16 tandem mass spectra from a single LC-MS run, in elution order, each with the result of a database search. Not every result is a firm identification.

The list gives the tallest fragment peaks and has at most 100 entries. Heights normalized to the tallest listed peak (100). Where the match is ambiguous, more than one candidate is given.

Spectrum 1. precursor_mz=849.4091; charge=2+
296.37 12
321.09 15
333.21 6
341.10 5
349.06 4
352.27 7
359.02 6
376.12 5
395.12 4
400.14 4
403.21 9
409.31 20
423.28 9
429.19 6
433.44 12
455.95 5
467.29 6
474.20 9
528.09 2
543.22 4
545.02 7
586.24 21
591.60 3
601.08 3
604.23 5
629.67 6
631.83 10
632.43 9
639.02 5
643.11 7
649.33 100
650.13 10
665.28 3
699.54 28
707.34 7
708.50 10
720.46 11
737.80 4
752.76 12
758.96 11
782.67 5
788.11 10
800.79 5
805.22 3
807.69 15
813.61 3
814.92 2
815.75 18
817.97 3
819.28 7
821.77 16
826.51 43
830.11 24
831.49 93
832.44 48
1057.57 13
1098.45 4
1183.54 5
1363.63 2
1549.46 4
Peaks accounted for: no ion series assigned
Plausible peptides: none found

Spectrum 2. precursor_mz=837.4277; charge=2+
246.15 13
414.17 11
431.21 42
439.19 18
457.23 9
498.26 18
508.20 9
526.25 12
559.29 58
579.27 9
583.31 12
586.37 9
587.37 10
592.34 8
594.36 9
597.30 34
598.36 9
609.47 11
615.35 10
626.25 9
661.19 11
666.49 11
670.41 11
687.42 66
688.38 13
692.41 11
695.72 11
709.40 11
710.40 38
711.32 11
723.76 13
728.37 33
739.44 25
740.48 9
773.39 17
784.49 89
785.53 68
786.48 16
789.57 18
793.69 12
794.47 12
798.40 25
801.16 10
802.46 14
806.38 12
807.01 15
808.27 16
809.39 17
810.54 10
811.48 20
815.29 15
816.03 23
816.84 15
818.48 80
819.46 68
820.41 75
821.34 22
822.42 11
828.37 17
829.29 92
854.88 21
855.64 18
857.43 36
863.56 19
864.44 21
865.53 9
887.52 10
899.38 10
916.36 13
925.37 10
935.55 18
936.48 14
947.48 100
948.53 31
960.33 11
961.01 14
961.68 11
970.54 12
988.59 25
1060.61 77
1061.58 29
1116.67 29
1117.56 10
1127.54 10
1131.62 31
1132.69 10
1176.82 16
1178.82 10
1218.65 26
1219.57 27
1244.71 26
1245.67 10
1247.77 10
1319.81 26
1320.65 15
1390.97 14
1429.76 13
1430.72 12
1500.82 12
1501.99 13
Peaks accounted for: no ion series assigned
Plausible peptides: none found

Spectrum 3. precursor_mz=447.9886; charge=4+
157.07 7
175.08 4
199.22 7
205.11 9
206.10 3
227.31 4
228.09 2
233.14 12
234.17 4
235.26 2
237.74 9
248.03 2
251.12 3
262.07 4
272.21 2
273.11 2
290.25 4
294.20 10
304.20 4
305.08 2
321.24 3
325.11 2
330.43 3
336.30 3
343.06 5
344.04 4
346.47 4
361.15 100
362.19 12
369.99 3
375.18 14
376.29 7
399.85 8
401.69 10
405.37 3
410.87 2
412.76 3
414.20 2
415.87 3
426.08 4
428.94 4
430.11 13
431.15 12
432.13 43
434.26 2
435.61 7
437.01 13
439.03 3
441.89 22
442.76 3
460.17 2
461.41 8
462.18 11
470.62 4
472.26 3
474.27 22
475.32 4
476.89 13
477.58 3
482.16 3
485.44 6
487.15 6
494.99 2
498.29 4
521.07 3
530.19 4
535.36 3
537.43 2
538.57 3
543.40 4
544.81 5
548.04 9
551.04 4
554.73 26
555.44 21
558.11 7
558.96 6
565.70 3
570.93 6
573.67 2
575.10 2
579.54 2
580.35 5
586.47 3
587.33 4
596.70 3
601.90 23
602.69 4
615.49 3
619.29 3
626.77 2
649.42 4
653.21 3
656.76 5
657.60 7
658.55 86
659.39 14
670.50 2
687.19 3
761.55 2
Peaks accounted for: no ion series assigned
Plausible peptides: no reliable match

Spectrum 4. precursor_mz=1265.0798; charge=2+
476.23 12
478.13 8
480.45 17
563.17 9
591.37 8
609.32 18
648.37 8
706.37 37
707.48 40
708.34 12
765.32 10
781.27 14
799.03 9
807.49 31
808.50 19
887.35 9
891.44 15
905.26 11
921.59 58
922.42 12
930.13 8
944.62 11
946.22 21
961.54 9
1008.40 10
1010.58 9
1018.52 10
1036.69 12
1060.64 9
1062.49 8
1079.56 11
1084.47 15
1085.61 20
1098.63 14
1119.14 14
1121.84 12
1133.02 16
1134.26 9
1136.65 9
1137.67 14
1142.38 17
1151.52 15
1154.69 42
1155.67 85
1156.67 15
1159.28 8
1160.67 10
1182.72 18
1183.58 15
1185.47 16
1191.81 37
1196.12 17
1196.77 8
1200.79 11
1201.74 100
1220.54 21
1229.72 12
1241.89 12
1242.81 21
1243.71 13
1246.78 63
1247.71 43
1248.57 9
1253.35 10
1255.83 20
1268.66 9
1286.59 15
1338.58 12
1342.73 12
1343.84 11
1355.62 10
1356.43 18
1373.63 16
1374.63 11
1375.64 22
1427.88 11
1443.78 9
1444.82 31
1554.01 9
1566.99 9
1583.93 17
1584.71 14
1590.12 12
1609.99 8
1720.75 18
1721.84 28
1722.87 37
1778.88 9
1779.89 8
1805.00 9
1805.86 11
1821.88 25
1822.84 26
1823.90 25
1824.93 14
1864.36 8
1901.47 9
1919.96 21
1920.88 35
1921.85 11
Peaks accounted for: no ion series assigned
Plausible peptides: no confident match

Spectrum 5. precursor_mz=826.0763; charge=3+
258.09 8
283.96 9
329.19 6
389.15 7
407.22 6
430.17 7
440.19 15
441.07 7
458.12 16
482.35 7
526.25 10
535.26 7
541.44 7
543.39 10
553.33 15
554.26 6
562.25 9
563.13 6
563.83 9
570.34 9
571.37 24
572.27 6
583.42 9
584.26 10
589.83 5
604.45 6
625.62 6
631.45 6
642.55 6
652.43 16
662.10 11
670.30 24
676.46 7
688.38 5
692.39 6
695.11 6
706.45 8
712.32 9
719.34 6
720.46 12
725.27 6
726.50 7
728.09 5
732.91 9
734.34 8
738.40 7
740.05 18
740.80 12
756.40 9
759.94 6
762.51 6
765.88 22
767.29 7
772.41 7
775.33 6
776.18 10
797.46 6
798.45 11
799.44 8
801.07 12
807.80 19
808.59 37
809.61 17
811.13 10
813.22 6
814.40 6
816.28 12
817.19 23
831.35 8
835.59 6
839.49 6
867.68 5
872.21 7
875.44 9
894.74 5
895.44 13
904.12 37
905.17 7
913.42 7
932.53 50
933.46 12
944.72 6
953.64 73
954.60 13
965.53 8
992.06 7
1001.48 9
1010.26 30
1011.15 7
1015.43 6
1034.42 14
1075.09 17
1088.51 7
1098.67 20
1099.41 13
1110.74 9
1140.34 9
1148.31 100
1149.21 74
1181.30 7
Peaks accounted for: 706.45: y7 | 932.53: y9 +PE | 775.33: y14++ | 839.49: y15++ +Q | 904.12: y16++ +E | 953.64: y17++ +V | 1010.26: y18++ +L | 258.09: b3 +SGL | 329.19: b4 +A | 458.12: b5 +E | 571.37: b6 +L | 670.30: b7 +V | 688.38: y7-H2O | 440.19: b5-H2O | 553.33: b6-H2O | 652.43: b7-H2O | 570.34: b11-H2O++ | 554.26: b6-H2O isotope | 572.27: b6 isotope | 933.46: y9 isotope
Plausible peptides:
1) SGLAELVEQTELHHPETSQAGSR: 0.99

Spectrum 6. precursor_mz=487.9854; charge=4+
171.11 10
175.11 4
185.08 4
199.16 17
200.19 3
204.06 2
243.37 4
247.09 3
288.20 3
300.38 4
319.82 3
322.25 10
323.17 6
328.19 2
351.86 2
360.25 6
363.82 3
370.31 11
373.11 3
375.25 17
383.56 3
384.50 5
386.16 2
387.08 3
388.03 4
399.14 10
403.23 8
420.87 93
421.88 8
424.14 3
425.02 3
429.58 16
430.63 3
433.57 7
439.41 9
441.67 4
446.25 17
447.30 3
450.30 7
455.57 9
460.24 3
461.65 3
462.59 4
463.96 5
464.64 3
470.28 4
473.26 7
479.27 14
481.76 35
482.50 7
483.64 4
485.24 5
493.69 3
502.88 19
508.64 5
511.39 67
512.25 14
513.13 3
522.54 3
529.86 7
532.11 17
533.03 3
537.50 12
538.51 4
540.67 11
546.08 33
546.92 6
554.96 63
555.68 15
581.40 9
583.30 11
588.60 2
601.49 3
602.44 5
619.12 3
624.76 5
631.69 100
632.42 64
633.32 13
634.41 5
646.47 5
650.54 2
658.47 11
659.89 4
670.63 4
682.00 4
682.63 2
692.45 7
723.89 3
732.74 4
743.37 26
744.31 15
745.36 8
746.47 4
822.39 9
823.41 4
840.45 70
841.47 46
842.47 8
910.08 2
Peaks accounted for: no ion series assigned
Plausible peptides: unidentified

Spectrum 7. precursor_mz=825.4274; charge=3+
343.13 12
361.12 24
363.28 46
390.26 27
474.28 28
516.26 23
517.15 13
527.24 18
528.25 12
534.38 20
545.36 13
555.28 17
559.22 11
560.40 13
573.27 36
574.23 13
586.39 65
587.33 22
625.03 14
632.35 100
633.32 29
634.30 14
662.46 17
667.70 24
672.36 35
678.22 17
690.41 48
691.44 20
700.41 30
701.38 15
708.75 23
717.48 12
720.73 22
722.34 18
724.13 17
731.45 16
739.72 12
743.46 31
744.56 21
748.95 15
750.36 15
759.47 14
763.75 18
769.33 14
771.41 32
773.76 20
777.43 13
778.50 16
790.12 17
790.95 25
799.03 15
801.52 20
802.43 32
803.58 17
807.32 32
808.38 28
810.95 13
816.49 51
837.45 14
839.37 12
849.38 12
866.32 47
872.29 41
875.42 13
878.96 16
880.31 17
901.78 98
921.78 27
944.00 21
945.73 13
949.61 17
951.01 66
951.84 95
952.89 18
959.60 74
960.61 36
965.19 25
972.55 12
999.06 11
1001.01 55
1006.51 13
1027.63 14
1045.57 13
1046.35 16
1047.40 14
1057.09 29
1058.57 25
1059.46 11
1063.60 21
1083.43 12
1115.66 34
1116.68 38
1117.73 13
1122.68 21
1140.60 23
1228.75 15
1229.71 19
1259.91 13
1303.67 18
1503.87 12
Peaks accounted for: no ion series assigned
Plausible peptides: no reliable match

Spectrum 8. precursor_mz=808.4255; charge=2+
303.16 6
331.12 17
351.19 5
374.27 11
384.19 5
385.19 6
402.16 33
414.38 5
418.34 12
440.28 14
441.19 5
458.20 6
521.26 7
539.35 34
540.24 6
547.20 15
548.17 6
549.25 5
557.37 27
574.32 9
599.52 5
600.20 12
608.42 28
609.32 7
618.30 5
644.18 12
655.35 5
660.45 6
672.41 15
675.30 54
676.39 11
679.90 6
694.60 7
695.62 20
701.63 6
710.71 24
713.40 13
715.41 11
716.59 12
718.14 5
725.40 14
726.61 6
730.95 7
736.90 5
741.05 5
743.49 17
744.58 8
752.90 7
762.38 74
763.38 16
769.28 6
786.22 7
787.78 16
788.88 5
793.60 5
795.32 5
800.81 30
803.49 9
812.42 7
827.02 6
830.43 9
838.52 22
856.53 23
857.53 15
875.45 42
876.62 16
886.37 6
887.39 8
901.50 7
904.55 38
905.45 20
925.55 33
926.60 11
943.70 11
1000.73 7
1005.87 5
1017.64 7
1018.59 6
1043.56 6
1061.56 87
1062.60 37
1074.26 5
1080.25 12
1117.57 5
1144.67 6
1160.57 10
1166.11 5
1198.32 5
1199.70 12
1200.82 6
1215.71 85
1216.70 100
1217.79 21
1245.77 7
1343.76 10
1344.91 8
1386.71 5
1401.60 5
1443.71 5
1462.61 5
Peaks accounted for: no ion series assigned
Plausible peptides: none found

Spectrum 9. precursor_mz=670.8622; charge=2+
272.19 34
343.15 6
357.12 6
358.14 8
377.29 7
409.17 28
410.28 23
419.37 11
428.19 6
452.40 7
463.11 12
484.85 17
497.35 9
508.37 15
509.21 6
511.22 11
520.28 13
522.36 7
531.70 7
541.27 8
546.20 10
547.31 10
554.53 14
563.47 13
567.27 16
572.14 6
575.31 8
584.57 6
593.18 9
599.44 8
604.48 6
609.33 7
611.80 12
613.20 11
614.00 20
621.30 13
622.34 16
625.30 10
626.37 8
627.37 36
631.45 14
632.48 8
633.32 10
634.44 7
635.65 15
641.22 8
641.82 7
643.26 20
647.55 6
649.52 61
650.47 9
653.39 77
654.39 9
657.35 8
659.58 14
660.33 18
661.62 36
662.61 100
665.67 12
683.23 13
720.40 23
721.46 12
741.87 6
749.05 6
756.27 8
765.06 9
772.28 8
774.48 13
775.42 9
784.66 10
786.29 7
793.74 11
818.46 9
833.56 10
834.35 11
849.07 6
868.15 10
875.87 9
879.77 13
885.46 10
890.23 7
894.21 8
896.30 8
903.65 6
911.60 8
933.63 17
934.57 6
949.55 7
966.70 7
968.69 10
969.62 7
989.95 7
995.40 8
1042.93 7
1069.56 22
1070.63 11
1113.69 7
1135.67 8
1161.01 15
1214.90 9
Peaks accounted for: no ion series assigned
Plausible peptides: no peptide assigned

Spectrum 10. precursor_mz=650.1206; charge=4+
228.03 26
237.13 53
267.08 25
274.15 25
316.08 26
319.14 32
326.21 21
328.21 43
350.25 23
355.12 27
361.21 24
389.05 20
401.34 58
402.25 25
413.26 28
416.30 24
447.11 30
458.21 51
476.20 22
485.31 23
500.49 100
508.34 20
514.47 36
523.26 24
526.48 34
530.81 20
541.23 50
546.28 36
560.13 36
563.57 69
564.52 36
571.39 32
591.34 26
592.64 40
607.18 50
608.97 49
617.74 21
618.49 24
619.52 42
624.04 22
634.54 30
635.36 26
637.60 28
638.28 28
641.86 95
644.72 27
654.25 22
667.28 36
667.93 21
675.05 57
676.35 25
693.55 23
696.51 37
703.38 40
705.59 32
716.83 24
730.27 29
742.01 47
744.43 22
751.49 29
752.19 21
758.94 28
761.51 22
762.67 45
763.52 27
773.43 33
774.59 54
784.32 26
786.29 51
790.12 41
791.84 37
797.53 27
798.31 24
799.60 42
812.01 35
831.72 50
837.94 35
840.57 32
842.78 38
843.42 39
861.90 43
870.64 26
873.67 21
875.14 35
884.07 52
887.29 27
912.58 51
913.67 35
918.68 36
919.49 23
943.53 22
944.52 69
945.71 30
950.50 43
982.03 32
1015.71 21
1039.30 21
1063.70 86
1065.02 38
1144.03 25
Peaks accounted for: no ion series assigned
Plausible peptides: no reliable match

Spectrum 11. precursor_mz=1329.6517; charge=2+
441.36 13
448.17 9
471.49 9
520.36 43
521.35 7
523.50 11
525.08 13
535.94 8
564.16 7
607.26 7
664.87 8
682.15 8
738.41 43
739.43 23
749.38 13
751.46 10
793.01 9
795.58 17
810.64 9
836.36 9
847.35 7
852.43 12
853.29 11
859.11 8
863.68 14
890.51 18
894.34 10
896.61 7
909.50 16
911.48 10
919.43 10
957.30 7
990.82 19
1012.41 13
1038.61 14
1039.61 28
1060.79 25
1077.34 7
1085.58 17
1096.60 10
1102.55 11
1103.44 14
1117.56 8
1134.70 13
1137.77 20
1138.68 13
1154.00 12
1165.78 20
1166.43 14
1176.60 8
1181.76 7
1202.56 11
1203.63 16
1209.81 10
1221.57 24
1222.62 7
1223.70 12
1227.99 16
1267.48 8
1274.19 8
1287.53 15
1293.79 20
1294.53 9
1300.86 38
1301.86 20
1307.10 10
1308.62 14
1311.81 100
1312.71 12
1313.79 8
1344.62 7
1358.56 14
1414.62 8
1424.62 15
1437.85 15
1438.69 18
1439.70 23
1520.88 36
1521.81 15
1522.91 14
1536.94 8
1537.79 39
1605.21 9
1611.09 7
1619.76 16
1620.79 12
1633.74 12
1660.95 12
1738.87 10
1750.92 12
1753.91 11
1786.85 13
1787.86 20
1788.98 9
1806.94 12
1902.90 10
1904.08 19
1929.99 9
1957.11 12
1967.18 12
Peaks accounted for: no ion series assigned
Plausible peptides: not identified

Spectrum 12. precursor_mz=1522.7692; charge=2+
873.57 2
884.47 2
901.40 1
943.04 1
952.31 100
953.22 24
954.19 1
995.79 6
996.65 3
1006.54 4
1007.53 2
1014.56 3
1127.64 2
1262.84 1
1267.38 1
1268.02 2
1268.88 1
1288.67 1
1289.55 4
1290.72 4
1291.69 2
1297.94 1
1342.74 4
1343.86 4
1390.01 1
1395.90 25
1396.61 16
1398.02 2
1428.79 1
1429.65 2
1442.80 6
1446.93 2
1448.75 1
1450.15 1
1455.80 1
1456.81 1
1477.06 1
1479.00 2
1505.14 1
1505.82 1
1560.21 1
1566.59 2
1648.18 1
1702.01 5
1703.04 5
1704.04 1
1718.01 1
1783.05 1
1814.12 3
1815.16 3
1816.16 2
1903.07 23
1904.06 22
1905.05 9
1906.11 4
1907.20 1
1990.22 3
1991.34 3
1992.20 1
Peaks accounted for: no ion series assigned
Plausible peptides: unidentified

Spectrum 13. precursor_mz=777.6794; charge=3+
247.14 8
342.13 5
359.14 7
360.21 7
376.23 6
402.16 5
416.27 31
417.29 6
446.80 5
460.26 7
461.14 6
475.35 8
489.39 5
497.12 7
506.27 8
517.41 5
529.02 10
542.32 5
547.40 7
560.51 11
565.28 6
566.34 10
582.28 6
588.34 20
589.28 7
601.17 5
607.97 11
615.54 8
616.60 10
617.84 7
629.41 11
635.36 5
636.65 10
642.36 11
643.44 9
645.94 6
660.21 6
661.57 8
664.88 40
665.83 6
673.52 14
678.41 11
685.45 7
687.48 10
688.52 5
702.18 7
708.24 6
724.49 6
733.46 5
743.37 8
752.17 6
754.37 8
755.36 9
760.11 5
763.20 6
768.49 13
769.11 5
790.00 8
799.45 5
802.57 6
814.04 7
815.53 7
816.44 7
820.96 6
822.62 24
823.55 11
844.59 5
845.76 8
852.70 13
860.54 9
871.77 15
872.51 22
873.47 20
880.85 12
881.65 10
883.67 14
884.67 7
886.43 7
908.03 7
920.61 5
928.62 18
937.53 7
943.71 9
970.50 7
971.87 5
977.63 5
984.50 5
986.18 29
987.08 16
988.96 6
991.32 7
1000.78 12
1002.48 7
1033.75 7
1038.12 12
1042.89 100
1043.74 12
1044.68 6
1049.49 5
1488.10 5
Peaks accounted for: no ion series assigned
Plausible peptides: unassigned

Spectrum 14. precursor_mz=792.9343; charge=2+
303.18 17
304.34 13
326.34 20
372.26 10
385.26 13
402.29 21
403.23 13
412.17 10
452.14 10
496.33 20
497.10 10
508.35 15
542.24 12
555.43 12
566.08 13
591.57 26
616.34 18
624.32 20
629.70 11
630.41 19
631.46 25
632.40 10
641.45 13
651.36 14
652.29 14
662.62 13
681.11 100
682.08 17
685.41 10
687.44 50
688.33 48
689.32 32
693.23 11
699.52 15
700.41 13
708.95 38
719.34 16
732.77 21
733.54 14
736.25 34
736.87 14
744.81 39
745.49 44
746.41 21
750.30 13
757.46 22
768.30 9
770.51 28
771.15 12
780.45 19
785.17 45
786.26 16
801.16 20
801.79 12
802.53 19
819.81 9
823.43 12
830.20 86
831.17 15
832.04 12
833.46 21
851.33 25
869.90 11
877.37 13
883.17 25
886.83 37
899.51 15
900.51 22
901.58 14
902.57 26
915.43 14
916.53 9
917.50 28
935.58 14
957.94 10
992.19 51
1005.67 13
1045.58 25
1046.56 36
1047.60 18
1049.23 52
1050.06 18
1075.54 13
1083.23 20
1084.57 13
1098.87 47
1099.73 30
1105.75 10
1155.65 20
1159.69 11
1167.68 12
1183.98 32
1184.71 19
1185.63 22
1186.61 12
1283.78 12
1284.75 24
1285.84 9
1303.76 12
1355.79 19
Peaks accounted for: 303.18: y3 +AGR | 402.29: y4 +V | 630.41: y6 +DI | 687.44: y7 +G | 915.43: y9 +DI | 385.26: y4-NH3 | 916.53: y9 isotope
Plausible peptides:
1) AVIGSLEDIGDIVAGR: 0.55

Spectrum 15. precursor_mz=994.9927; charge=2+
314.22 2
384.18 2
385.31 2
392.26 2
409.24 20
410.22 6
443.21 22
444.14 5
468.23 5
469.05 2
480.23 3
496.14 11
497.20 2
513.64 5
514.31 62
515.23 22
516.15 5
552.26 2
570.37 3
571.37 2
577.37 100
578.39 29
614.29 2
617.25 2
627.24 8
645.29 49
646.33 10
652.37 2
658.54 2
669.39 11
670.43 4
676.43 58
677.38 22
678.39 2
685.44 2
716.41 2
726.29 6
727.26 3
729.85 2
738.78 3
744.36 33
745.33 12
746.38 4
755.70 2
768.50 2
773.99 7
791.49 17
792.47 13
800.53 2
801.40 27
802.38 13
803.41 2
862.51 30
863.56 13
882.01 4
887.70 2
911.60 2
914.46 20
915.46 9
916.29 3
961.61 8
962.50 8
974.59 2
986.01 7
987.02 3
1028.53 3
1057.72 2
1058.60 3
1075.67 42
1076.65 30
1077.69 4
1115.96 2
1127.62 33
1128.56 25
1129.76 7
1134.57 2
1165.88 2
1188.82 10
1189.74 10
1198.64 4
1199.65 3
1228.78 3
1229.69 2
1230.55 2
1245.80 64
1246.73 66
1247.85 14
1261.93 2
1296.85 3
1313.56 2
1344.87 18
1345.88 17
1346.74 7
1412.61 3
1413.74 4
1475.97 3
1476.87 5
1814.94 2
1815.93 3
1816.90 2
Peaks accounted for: no ion series assigned
Plausible peptides: not identified

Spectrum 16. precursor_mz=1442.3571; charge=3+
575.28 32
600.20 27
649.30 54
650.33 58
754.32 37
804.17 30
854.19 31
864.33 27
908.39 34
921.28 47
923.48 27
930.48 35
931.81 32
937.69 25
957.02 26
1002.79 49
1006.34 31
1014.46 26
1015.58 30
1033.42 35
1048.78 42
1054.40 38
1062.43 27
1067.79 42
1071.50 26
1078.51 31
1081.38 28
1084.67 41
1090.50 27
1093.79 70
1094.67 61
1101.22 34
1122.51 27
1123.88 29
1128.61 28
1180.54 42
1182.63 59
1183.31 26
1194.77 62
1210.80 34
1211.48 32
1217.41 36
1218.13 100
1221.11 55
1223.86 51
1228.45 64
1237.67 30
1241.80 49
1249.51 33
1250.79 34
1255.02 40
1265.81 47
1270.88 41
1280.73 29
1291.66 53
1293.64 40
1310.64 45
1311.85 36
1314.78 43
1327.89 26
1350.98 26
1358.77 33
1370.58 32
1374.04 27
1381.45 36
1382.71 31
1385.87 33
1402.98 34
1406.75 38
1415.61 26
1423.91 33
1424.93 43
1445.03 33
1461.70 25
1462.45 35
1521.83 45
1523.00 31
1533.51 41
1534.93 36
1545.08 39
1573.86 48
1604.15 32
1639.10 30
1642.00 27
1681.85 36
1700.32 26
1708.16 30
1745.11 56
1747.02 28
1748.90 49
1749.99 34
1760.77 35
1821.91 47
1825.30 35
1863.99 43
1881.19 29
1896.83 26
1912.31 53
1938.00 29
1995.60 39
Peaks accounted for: no ion series assigned
Plausible peptides: none found

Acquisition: The sample comes from Cutibacterium granulosum DSM 20700. The digest was prepared with trypsin. Data were collected with CID fragmentation on Orbitrap Fusion Lumos. Fragment masses are of low resolution, good to about 0.5 m/z.